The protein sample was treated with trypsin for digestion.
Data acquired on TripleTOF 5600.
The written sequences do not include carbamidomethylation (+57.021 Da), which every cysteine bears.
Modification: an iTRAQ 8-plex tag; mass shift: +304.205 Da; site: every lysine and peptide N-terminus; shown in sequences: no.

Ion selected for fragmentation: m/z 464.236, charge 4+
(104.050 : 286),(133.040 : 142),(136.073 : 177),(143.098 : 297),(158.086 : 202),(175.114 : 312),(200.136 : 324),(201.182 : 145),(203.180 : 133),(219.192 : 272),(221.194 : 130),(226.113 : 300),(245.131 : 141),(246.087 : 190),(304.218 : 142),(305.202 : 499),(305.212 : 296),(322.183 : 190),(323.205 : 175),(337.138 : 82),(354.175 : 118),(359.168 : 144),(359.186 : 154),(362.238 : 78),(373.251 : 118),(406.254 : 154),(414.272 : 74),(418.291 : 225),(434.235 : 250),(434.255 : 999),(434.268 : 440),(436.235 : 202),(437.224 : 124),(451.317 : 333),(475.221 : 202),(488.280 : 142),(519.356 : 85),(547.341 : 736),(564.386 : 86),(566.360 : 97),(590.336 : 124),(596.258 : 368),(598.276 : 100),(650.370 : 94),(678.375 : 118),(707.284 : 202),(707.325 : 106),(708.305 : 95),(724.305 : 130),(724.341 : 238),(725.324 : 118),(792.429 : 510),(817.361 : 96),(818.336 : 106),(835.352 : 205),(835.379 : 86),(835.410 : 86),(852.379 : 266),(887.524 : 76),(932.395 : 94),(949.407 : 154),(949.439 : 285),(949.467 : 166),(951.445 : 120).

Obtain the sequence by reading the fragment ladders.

The precursor at m/z 464.236 with charge 4+ has a neutral mass of 1852.915 Da.

We read the y series from the C-terminus, starting from water plus a proton (19.018):
y2 322.183: +303.165 = a mass that would fit F + R
y3 436.235: +114.052 = N
y4 596.258: +160.023 = C(+57.02)
y5 724.305: +128.047 = Q
y6 852.379: +128.074 = Q
y7 949.439: +97.060 = P
Mass difference, last y ion to MH+: 904.48 = a gap, left open

b series, N-terminal residue first, counted from a proton (1.007):
b1 434.255: +433.248 = E with the terminal +304.21
b2 547.341: +113.086 = L/I
b3 678.375: +131.034 = M
b4 792.429: +114.054 = N

Joining the ladders at b 792.429 and y 949.439: 113.06 = L/I

Partial sequence: ELMNLPQQCN<gap 303.165>. L = Leu or Ile.

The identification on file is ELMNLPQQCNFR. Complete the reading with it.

- FR: calculated 303.170, observed 303.165
Calculated mass 1852.923 Da; observed 1852.915 Da.

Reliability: very high
Matched peaks: [(434.255, "b1+"), (547.341, "b2+"), (792.429, "b4+"), (596.258, "y4+"), (305.212, "whole tag"), (949.439, "y7+"), (852.379, "y6+"), (835.352, "y6-NH3+"), (436.235, "y3+"), (475.221, "y7++"), (707.284, "y5-NH3+"), (322.183, "y2+"), (406.254, "a1+"), (724.305, "y5+"), (354.175, "int. PQQ"), (678.375, "b3+"), (932.395, "y7-NH3+")]